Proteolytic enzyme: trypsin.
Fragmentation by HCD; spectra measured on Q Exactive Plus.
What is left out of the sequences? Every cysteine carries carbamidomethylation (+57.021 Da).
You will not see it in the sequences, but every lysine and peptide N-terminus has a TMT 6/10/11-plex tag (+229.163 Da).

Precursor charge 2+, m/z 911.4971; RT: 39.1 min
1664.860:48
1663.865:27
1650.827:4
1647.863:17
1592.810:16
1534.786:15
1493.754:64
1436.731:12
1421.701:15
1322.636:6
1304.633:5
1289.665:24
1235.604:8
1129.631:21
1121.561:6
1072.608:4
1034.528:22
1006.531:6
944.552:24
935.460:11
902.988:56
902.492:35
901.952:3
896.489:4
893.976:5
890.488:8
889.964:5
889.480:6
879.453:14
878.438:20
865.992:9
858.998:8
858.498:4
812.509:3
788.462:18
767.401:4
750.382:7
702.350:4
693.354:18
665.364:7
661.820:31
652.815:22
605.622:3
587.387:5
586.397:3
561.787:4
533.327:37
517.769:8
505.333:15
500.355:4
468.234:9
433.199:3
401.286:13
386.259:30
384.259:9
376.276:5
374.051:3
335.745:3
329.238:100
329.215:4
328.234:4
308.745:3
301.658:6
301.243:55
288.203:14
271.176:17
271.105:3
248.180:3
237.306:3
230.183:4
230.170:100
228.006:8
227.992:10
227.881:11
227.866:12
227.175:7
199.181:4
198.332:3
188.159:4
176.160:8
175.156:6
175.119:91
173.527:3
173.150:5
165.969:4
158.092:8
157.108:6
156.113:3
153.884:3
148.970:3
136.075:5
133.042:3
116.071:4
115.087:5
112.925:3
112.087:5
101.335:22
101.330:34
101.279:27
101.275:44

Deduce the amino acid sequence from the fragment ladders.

Converting the precursor at m/z 911.4971 (2+) to neutral mass gives 1820.980 Da.

y series read C-terminus first; origin at water plus a proton (19.018):
y1 175.119: +156.101 = R
y2 288.203: +113.084 = L/I
y3 401.286: +113.083 = L/I
y4 500.355: +99.069 = V
y5 587.387: +87.032 = S
y7 788.462: +201.075 = a gap, perhaps N + S
y? 944.552: +156.090 = a gap, perhaps R, or G + V
y? 1072.608: +128.056 = Q
y? 1129.631: +57.023 = G
y? 1289.665: +160.034 = C(+57.02)
y? 1436.731: +147.066 = F
y? 1493.754: +57.023 = G
The whole peptide (MH+) lies 328.23 above the last y ion, matching V with the terminal +229.16

b-ion ladder, read starting at the N-terminus, from a single proton (1.007):
b1 329.238: +328.231 = V with the terminal +229.16
b2 386.259: +57.021 = G
b3 533.327: +147.068 = F
b4 693.354: +160.027 = C(+57.02)
b5 750.382: +57.028 = G
b6 878.438: +128.056 = Q
b7 935.460: +57.022 = G
b8 1034.528: +99.068 = V
b9 1121.561: +87.033 = S
b10 1235.604: +114.043 = N
b11 1322.636: +87.032 = S
b12 1421.701: +99.065 = V
b13 1534.786: +113.085 = L/I
b14 1647.863: +113.077 = L/I
From the final b ion to the full peptide (MH+, water subtracted): 156.11 = R

The peptide comes out as VGFCGQGVSNSVILR, calculated mass 1820.977 Da. The ladders do not distinguish L from I.

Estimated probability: 0.99
Annotated peaks:
175.119 → y1+
288.203 → y2+
401.286 → y3+
500.355 → y4+
587.387 → y5+
788.462 → y7+
944.552 → y9+
1072.608 → y10+
1129.631 → y11+
1289.665 → y12+
1436.731 → y13+
1493.754 → y14+
329.238 → b1+
386.259 → b2+
533.327 → b3+
693.354 → b4+
750.382 → b5+
878.438 → b6+
935.460 → b7+
1034.528 → b8+
1121.561 → b9+
1235.604 → b10+
1322.636 → b11+
1421.701 → b12+
1534.786 → b13+
1647.863 → b14+
157.108 → y1-H2O+
158.092 → y1-NH3+
271.176 → y2-NH3+
384.259 → y3-NH3+
1304.633 → b11-H2O+
301.243 → a1+
505.333 → a3+
665.364 → a4+
1006.531 → a8+
902.492 → precursor-H2O++
902.988 → precursor-NH3++
199.181 → internal IL-CO
227.175 → internal IL
112.087 → imm. R-NH3
133.042 → imm. C(cam)
230.170 → intact tag